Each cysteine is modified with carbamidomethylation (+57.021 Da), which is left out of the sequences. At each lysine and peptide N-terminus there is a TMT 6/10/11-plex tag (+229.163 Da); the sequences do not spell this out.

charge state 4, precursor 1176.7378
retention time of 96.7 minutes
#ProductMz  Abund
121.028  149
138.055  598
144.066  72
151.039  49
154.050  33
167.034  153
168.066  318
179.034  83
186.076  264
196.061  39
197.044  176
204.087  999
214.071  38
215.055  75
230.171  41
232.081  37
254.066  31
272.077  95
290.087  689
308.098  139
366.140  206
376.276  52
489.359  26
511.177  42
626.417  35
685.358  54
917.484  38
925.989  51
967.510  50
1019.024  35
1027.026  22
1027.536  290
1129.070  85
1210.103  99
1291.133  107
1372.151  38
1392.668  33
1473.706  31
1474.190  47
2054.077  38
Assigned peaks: 376.276 = y1 +K, 489.359 = y2 +L, 626.417 = y3 +H, 138.055 = HexNAc fragment oxonium, 144.066 = HexNAc fragment oxonium, 168.066 = HexNAc-2H2O oxonium, 186.076 = HexNAc-H2O oxonium, 204.087 = HexNAc oxonium, 290.087 = NeuGc-H2O oxonium, 308.098 = NeuGc oxonium, 366.140 = HexHexNAc oxonium, 685.358 = Y1+++, 925.989 = Y0++, 1027.536 = Y1++, 1129.070 = Y2++, 1210.103 = Y3++, 1291.133 = Y4++, 1372.151 = Y5++, 2054.077 = Y1, 230.171 = tag ion
Plausible peptides:
1. NENFNFTEHLK carrying about 2852 Da of N-glycan of unsettled composition, taking the precursor as the M+1 isotope peak (90%)
Observed mass: 4702.922 Da

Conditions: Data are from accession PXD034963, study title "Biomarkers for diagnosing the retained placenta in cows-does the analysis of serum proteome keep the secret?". Taxon: Bos taurus. Experimental condition: material: serum; time: 12-24 h after calving; mixed groups: retained placenta and physiologic puerperium samples plus pooled internal standard. Protease: trypsin. Instrument of acquisition: Q Exactive.